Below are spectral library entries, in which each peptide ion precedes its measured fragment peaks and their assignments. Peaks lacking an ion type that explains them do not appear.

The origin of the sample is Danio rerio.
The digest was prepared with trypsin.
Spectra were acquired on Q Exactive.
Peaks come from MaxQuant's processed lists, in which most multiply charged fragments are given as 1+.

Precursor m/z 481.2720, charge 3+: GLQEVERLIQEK
101.071: 145 (immonium Q)
102.055: 39 (immonium E)
129.102: 141 (y(1)-H2O+)
130.086: 57 (y(1)-NH3+)
143.118: 999 (a(2)+)
147.113: 115 (y(1)+)
171.113: 196 (b(2)+)
258.109: 33 (internal QE)
258.145: 64 (y(2)-H2O+)
276.155: 70 (y(2)+)
387.188: 34 (y(3)-NH3+)
458.265: 34 (y(7)++)
627.345: 90 (y(10)-H2O++)
786.482: 35 (y(6)+)
1014.593: 111 (y(8)+)
1143.635: 239 (y(9)+)
1253.681: 146 (y(10)-H2O+)
1254.668: 248 (y(10)-NH3+)
1271.692: 293 (y(10)+)
ID confidence: firm

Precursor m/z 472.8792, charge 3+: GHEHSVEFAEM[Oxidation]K
102.055: 239 (immonium E)
110.072: 563 (immonium H)
120.081: 999 (immonium F)
129.102: 531 (y(1)-H2O+)
130.086: 310 (y(1)-NH3+)
147.113: 437 (y(1)+)
195.089: 166 (b(2)+)
230.149: 174 (y(2)-CH4SO+)
231.097: 115 (b(4)++)
267.108: 111 (internal HE)
294.148: 202 (y(2)+)
430.230: 114 (y(4)-CH4SO+)
461.191: 109 (b(4)+)
462.201: 145 (b(8)++)
494.224: 155 (y(4)+)
530.210: 353 (b(5)-H2O+)
548.223: 468 (b(5)+)
641.294: 109 (y(5)+)
706.335: 151 (y(6)-CH4SO+)
770.334: 114 (y(6)+)
776.329: 269 (b(7)+)
ID confidence: firm

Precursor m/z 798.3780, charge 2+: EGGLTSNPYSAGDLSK
129.102: 122 (y(1)-H2O+)
136.076: 150 (immonium Y)
147.113: 117 (y(1)+)
159.076: 71 (a(2)+)
169.061: 66 (b(2)-H2O+)
215.140: 70 (internal LT)
226.081: 63 (b(3)-H2O+)
234.145: 150 (y(2)+)
244.093: 224 (b(3)+)
329.182: 183 (internal GGLT)
339.166: 57 (b(4)-H2O+)
347.229: 55 (y(3)+)
440.216: 176 (b(5)-H2O+)
519.276: 195 (y(5)+)
590.315: 173 (y(6)+)
591.238: 104 (internal PYSAGD)
677.346: 222 (y(7)+)
840.408: 59 (y(8)+)
937.462: 999 (y(9)+)
1051.513: 184 (y(10)+)
1138.544: 157 (y(11)+)
1239.579: 165 (y(12)+)
ID confidence: firm

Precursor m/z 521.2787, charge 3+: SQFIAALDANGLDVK
120.081: 672 (immonium F)
129.102: 338 (y(1)-H2O+)
130.086: 262 (y(1)-NH3+)
147.113: 603 (y(1)+)
157.134: 280 (internal IA-CO)
185.128: 188 (internal IA)
216.098: 999 (b(2)+)
229.117: 282 (internal LD)
233.164: 390 (internal FI-CO)
246.181: 607 (y(2)+)
261.160: 308 (internal FI)
286.138: 296 (internal GLD)
300.156: 134 (internal ALD)
332.196: 225 (internal FIA)
361.207: 404 (y(3)+)
363.166: 660 (b(3)+)
371.190: 155 (internal AALD)
476.247: 173 (b(4)+)
529.273: 175 (b(5)-H2O+)
531.314: 503 (y(5)+)
547.288: 201 (b(5)+)
600.313: 149 (b(6)-H2O+)
618.323: 320 (b(6)+)
628.327: 165 (y(6)-NH3+)
645.355: 564 (y(6)+)
699.368: 143 (y(7)-NH3+)
716.391: 531 (y(7)+)
814.390: 148 (y(8)-NH3+)
831.418: 827 (y(8)+)
ID confidence: firm

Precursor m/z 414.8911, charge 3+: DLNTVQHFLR
101.071: 36 (immonium Q)
110.072: 72 (immonium H)
120.081: 123 (immonium F)
175.119: 132 (y(1)+)
188.103: 79 (internal NT-CO)
198.087: 54 (internal NT-H2O)
201.123: 999 (a(2)+)
211.107: 29 (b(2)-H2O+)
216.098: 115 (internal NT)
229.118: 63 (b(2)+)
288.202: 81 (y(2)+)
435.271: 153 (y(3)+)
498.769: 32 (y(8)-H2O++)
572.329: 345 (y(4)+)
683.360: 67 (y(5)-NH3+)
700.386: 377 (y(5)+)
799.456: 230 (y(6)+)
900.504: 73 (y(7)+)
997.522: 152 (y(8)-NH3+)
1014.548: 96 (y(8)+)
ID confidence: firm